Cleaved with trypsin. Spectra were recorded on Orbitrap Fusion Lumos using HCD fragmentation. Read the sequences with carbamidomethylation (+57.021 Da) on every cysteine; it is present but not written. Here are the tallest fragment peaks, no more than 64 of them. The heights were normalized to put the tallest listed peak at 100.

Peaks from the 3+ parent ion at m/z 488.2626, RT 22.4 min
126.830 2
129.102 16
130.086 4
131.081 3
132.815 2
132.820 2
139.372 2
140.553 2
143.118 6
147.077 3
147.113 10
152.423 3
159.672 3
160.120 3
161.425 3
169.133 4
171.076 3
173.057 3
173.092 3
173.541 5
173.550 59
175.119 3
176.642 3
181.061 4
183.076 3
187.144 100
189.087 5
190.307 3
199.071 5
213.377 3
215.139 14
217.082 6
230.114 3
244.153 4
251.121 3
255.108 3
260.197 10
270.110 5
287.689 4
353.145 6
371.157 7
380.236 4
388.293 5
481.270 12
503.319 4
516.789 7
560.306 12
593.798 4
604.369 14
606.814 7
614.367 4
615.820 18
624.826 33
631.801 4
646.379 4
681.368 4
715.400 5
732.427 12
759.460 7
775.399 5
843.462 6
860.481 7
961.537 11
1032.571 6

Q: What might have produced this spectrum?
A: TIESATQQTDKLK - near certain

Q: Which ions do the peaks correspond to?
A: y1-H2O 129.102; y1-NH3 130.086; y1 147.113; internal AT 173.092; a2 187.144; internal ES-CO 189.087; internal ES-H2O 199.071; b2 215.139; internal ES 217.082; internal TQ 230.114; y2 260.197; y3 388.293; y8 2+ 481.270; y4 503.319; y9 2+ 516.789; y10 2+ 560.306; y5 604.369; y11-H2O 2+ 615.820; y11 2+ 624.826; y12 2+ 681.368; y6-NH3 715.400; y6 732.427; y7-NH3 843.462; y7 860.481; y8 961.537; y9 1032.571

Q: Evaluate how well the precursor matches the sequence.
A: Theory gives m/z 488.2631; the error is then -1.0 ppm.

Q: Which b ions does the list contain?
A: b2.